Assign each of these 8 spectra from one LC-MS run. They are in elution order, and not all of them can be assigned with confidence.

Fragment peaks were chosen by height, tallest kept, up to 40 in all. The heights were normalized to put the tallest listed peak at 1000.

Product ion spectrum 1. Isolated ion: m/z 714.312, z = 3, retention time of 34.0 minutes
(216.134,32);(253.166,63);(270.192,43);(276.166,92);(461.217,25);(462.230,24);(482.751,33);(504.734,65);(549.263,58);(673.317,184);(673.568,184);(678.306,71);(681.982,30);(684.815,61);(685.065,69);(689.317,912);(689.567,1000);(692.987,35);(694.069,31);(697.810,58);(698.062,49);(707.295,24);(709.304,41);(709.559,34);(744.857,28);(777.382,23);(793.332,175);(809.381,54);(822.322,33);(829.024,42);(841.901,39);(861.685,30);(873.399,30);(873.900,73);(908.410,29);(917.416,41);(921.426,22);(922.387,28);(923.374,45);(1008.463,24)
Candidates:
1. HSSDGKS[Phospho]VVELTNGSSEDGR 0.25
2. HS[Phospho]SDGKSVVELTNGSSEDGR 0.20
3. HSS[Phospho]DGKSVVELTNGSSEDGR 0.15
4. another sequence or form 0.40
The fragments leave the site open.
Peak assignments for the leading candidate:
(216.134,32) ?;(253.166,63) ?;(270.192,43) ?;(276.166,92) ?;(461.217,25) ?;(462.230,24) ?;(482.751,33) ?;(504.734,65) b10-H3PO4 2+;(549.263,58) ?;(673.317,184) y13-NH3 2+;(673.568,184) ?;(678.306,71) ?;(681.982,30) ?;(684.815,61) ?;(685.065,69) ?;(689.317,912) ?;(689.567,1000) ?;(692.987,35) ?;(694.069,31) ?;(697.810,58) ?;(698.062,49) ?;(707.295,24) y7;(709.304,41) b13-NH3 2+;(709.559,34) ?;(744.857,28) ?;(777.382,23) ?;(793.332,175) ?;(809.381,54) ?;(822.322,33) ?;(829.024,42) ?;(841.901,39) ?;(861.685,30) ?;(873.399,30) ?;(873.900,73) ?;(908.410,29) ?;(917.416,41) ?;(921.426,22) ?;(922.387,28) y9;(923.374,45) ?;(1008.463,24) b10-H3PO4

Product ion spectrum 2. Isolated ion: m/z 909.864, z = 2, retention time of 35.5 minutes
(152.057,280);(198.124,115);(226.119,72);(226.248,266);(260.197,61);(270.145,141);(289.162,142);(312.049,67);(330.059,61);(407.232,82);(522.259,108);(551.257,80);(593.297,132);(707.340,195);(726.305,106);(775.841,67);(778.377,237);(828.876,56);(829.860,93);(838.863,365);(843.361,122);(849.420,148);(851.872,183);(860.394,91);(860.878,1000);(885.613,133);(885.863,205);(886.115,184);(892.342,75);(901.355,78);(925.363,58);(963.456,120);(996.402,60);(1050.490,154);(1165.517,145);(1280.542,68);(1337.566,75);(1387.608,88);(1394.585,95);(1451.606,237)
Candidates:
1. TS[Phospho]VGGGDDSNAANADM[Oxidation]IK 0.70
2. T[Phospho]SVGGGDDSNAANADM[Oxidation]IK 0.30
The fragments leave the site open.
Peak assignments for the leading candidate:
(152.057,280) ?;(198.124,115) ?;(226.119,72) ?;(226.248,266) ?;(260.197,61) y2;(270.145,141) b3-H3PO4;(289.162,142) ?;(312.049,67) ?;(330.059,61) ?;(407.232,82) y3;(522.259,108) y4;(551.257,80) ?;(593.297,132) y5;(707.340,195) y6;(726.305,106) y15 2+;(775.841,67) y16 2+;(778.377,237) y7;(828.876,56) ?;(829.860,93) ?;(838.863,365) ?;(843.361,122) ?;(849.420,148) y8;(851.872,183) ?;(860.394,91) ?;(860.878,1000) precursor-H3PO4 2+;(885.613,133) ?;(885.863,205) ?;(886.115,184) ?;(892.342,75) ?;(901.355,78) precursor-NH3 2+;(925.363,58) ?;(963.456,120) y9;(996.402,60) ?;(1050.490,154) y10;(1165.517,145) y11;(1280.542,68) y12;(1337.566,75) y13;(1387.608,88) y15-CH4SO;(1394.585,95) y14;(1451.606,237) y15

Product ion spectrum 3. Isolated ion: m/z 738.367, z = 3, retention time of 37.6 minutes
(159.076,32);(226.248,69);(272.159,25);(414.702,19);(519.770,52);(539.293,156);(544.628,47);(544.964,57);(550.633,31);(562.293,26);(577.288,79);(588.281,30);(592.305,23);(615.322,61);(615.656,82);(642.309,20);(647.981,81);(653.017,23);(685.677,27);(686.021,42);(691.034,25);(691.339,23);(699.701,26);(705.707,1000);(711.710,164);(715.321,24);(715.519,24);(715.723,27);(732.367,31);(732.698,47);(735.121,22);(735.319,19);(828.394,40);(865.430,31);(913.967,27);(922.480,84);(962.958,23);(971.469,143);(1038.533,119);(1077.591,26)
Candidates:
1. SAIPDTRPRT[Phospho]PIHESAATGR 0.85
2. SAIPDT[Phospho]RPRTPIHESAATGR 0.05
The fragments leave the site open.
Mods: phosphorylation on T10
Molecular formula: C89H150N31O33P
Monoisotopic mass: 2212.0750 Da
Matched intensity: 68%
Peak assignments for the leading candidate:
(159.076,32) b2;(226.248,69) ?;(272.159,25) b3;(414.702,19) y8 2+;(519.770,52) y10 2+;(539.293,156) b10-H3PO4 2+;(544.628,47) ?;(544.964,57) ?;(550.633,31) ?;(562.293,26) y6;(577.288,79) ?;(588.281,30) b10 2+;(592.305,23) ?;(615.322,61) ?;(615.656,82) ?;(642.309,20) ?;(647.981,81) y17 3+;(653.017,23) ?;(685.677,27) y18 3+;(686.021,42) ?;(691.034,25) ?;(691.339,23) y7;(699.701,26) ?;(705.707,1000) precursor-H3PO4 3+;(711.710,164) ?;(715.321,24) ?;(715.519,24) ?;(715.723,27) ?;(732.367,31) precursor-H2O 3+;(732.698,47) precursor-H2O 3+ 13C;(735.121,22) ?;(735.319,19) ?;(828.394,40) y8;(865.430,31) y15 2+;(913.967,27) ?;(922.480,84) y17-H3PO4 2+;(962.958,23) y17-NH3 2+;(971.469,143) y17 2+;(1038.533,119) y10;(1077.591,26) ?

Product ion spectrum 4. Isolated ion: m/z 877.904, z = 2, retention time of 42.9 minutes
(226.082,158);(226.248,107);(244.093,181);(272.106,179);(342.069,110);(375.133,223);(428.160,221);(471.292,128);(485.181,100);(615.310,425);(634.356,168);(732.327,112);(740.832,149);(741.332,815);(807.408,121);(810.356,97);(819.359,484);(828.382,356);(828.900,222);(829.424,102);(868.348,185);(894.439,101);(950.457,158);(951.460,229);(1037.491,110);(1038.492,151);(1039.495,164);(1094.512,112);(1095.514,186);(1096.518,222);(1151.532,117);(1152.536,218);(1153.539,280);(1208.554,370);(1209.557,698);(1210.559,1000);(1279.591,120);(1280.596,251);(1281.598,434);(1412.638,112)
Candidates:
1. VLGSGGGSSTS[Phospho]GLPQDQK 0.20
2. VLGSGGGSS[Phospho]TSGLPQDQK 0.15
3. VLGSGGGSST[Phospho]SGLPQDQK 0.10
4. VLGSGGGS[Phospho]STSGLPQDQK 0.10
5. another sequence or form 0.45
The fragments leave the site open.
Peak assignments for the leading candidate:
(226.082,158) ?;(226.248,107) ?;(244.093,181) ?;(272.106,179) ?;(342.069,110) ?;(375.133,223) ?;(428.160,221) ?;(471.292,128) ?;(485.181,100) ?;(615.310,425) b8;(634.356,168) ?;(732.327,112) ?;(740.832,149) ?;(741.332,815) ?;(807.408,121) ?;(810.356,97) ?;(819.359,484) y17-H2O 2+;(828.382,356) y17 2+;(828.900,222) precursor-H3PO4 2+;(829.424,102) ?;(868.348,185) ?;(894.439,101) ?;(950.457,158) ?;(951.460,229) ?;(1037.491,110) ?;(1038.492,151) ?;(1039.495,164) ?;(1094.512,112) ?;(1095.514,186) ?;(1096.518,222) ?;(1151.532,117) ?;(1152.536,218) ?;(1153.539,280) ?;(1208.554,370) ?;(1209.557,698) ?;(1210.559,1000) ?;(1279.591,120) ?;(1280.596,251) ?;(1281.598,434) ?;(1412.638,112) ?

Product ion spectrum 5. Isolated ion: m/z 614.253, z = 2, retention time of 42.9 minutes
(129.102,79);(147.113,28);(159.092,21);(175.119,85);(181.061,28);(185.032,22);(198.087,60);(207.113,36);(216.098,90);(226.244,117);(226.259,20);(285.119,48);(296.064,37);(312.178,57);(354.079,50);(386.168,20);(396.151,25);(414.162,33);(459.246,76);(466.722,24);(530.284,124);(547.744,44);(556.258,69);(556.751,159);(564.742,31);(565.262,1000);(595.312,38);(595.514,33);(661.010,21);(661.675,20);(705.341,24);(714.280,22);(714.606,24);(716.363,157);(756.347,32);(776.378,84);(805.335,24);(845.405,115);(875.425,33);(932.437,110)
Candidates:
1. S[Phospho]QSEWAFHR 0.99
Mods: phosphorylation on S1
Molecular formula: C51H71N16O18P
Monoisotopic mass: 1226.4870 Da
Matched intensity: 65%
Peak assignments:
(129.102,79) ?;(147.113,28) ?;(159.092,21) imm. W;(175.119,85) y1;(181.061,28) ?;(185.032,22) ?;(198.087,60) b2-H3PO4;(207.113,36) ?;(216.098,90) int QS;(226.244,117) ?;(226.259,20) ?;(285.119,48) b3-H3PO4;(296.064,37) b2;(312.178,57) y2;(354.079,50) ?;(386.168,20) ?;(396.151,25) ?;(414.162,33) b4-H3PO4;(459.246,76) y3;(466.722,24) y7 2+;(530.284,124) y4;(547.744,44) ?;(556.258,69) ?;(556.751,159) ?;(564.742,31) ?;(565.262,1000) precursor-H3PO4 2+;(595.312,38) ?;(595.514,33) ?;(661.010,21) ?;(661.675,20) ?;(705.341,24) ?;(714.280,22) ?;(714.606,24) ?;(716.363,157) y5;(756.347,32) ?;(776.378,84) ?;(805.335,24) ?;(845.405,115) y6;(875.425,33) ?;(932.437,110) y7

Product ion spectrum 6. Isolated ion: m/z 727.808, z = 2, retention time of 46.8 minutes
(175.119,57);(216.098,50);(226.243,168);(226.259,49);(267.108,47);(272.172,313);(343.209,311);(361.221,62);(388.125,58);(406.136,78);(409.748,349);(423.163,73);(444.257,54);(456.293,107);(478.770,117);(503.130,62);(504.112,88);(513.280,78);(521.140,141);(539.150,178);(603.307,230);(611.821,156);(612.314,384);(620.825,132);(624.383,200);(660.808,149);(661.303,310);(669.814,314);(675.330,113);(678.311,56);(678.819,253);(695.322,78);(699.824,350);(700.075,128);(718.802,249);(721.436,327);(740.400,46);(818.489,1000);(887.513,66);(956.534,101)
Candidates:
1. QSS[Phospho]SS[Phospho]PPPALAPR 0.55
2. QSSS[Phospho]S[Phospho]PPPALAPR 0.35
3. QS[Phospho]SSS[Phospho]PPPALAPR 0.05
The fragments leave the site open.
Peak assignments for the leading candidate:
(175.119,57) y1;(216.098,50) b2;(226.243,168) ?;(226.259,49) ?;(267.108,47) ?;(272.172,313) y2;(343.209,311) y3;(361.221,62) y7 2+;(388.125,58) ?;(406.136,78) ?;(409.748,349) y8 2+;(423.163,73) ?;(444.257,54) y9-H3PO4 2+;(456.293,107) y4;(478.770,117) ?;(503.130,62) ?;(504.112,88) ?;(513.280,78) ?;(521.140,141) ?;(539.150,178) b5-H3PO4;(603.307,230) ?;(611.821,156) ?;(612.314,384) ?;(620.825,132) ?;(624.383,200) y6;(660.808,149) ?;(661.303,310) ?;(669.814,314) ?;(675.330,113) ?;(678.311,56) ?;(678.819,253) precursor-H3PO4 2+;(695.322,78) ?;(699.824,350) ?;(700.075,128) ?;(718.802,249) precursor-H2O 2+;(721.436,327) y7;(740.400,46) ?;(818.489,1000) y8;(887.513,66) y9-H3PO4;(956.534,101) ?

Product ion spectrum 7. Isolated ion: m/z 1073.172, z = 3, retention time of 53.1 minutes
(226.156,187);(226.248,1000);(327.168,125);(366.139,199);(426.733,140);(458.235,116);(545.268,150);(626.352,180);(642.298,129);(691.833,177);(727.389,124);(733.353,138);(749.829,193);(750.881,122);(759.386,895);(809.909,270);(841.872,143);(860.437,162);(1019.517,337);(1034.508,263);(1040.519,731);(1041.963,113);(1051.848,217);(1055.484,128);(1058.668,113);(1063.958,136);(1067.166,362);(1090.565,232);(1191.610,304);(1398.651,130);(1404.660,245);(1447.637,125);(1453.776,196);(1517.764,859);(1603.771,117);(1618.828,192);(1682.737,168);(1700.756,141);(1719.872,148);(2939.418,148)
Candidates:
1. KPEASLSSS[Phospho]SSSGNVTTPTQTASTSHLM[Oxidation]TVK 0.15
2. KPEASLS[Phospho]SSSSSGNVTTPTQTASTSHLM[Oxidation]TVK 0.15
3. KPEASLSS[Phospho]SSSSGNVTTPTQTASTSHLM[Oxidation]TVK 0.15
4. KPEASLSSSS[Phospho]SSGNVTTPTQTASTSHLM[Oxidation]TVK 0.15
5. another sequence or form 0.40
The fragments leave the site open.
Peak assignments for the leading candidate:
(226.156,187) b2;(226.248,1000) ?;(327.168,125) int PTQ;(366.139,199) ?;(426.733,140) ?;(458.235,116) y8-NH3 2+;(545.268,150) ?;(626.352,180) b6;(642.298,129) ?;(691.833,177) ?;(727.389,124) y6-NH3;(733.353,138) ?;(749.829,193) b15 2+;(750.881,122) y14-NH3 2+;(759.386,895) y14 2+;(809.909,270) y15 2+;(841.872,143) b17-H2O 2+;(860.437,162) y16 2+;(1019.517,337) y9;(1034.508,263) ?;(1040.519,731) precursor-H3PO4 3+;(1041.963,113) ?;(1051.848,217) precursor-CH4SO 3+;(1055.484,128) b21-H2O 2+;(1058.668,113) ?;(1063.958,136) ?;(1067.166,362) precursor-H2O 3+;(1090.565,232) y10;(1191.610,304) y11;(1398.651,130) ?;(1404.660,245) ?;(1447.637,125) ?;(1453.776,196) y14-CH4SO;(1517.764,859) y14;(1603.771,117) ?;(1618.828,192) y15;(1682.737,168) b17-H2O;(1700.756,141) b17;(1719.872,148) y16;(2939.418,148) ?

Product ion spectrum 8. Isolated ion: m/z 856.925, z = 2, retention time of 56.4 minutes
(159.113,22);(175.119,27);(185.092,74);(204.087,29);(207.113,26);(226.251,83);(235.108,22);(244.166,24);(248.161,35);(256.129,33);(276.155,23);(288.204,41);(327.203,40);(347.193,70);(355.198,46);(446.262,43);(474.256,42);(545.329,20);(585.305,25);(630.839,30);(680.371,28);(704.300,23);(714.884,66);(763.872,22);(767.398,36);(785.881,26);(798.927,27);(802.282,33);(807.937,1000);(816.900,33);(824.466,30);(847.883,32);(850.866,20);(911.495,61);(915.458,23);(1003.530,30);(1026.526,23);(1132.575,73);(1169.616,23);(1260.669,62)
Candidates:
1. SVS[Phospho]VKEEETVVVAEK 0.98
Mods: phosphorylation on S3
Molecular formula: C70H122N17O30P
Monoisotopic mass: 1711.8281 Da
Matched intensity: 67%
Peak assignments:
(159.113,22) a2;(175.119,27) ?;(185.092,74) ?;(204.087,29) ?;(207.113,26) ?;(226.251,83) ?;(235.108,22) ?;(244.166,24) ?;(248.161,35) ?;(256.129,33) b3-H3PO4;(276.155,23) y2;(288.204,41) ?;(327.203,40) ?;(347.193,70) y3;(355.198,46) b4-H3PO4;(446.262,43) y4;(474.256,42) ?;(545.329,20) y5;(585.305,25) b11-H3PO4 2+;(630.839,30) y11 2+;(680.371,28) y12 2+;(704.300,23) ?;(714.884,66) y13-H3PO4 2+;(763.872,22) y13 2+;(767.398,36) ?;(785.881,26) ?;(798.927,27) ?;(802.282,33) ?;(807.937,1000) precursor-H3PO4 2+;(816.900,33) ?;(824.466,30) ?;(847.883,32) ?;(850.866,20) ?;(911.495,61) ?;(915.458,23) ?;(1003.530,30) y9;(1026.526,23) ?;(1132.575,73) y10;(1169.616,23) b11-H3PO4;(1260.669,62) y11

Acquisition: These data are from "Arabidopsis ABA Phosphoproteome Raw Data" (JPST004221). Sample species: Arabidopsis thaliana. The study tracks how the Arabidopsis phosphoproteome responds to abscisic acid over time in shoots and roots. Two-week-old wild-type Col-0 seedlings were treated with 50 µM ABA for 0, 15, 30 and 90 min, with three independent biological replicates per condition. Conditions of this sample: strain: Col-0; genotype: wild type; material: shoot; treatment: abscisic acid (ABA); dose: 50 µM; time: 90 min; extract: phosphopeptide enrichment (HAMMOC). Proteins were proteolysed with trypsin. Peptides were fragmented with HCD and the spectra were recorded on Q Exactive.